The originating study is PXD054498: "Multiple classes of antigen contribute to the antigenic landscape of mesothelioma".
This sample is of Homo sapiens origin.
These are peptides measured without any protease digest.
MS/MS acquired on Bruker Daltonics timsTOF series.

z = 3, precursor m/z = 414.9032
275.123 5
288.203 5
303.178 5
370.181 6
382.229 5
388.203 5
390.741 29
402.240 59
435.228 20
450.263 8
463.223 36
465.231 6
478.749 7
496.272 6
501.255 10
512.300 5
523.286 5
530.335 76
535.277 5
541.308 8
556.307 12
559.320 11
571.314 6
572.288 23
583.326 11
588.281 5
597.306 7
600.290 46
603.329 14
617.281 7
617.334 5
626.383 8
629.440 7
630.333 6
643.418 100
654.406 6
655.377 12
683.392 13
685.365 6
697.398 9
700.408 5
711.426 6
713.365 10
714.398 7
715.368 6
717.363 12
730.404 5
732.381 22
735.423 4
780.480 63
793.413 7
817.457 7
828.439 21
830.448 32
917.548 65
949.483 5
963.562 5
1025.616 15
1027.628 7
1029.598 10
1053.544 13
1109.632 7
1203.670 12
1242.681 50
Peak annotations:
530.335 y4
643.418 y5
780.480 y6
390.741 y6++
917.548 y7
463.223 b4
600.290 b5
713.365 b6
435.228 b7++
556.307 b9++
626.383 y5-NH3
382.229 y6-NH3++
450.263 y7-H2O++
572.288 a5
275.123 internal HH
Peptide candidates:
1. PDLHHLRLEL (0.99)
Formula: C56H91N17O15; Explained intensity: 50%; Bonds covered: 6 of 9; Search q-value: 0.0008; Protein match: Laminin subunit alpha-5 (LAMA5, O15230)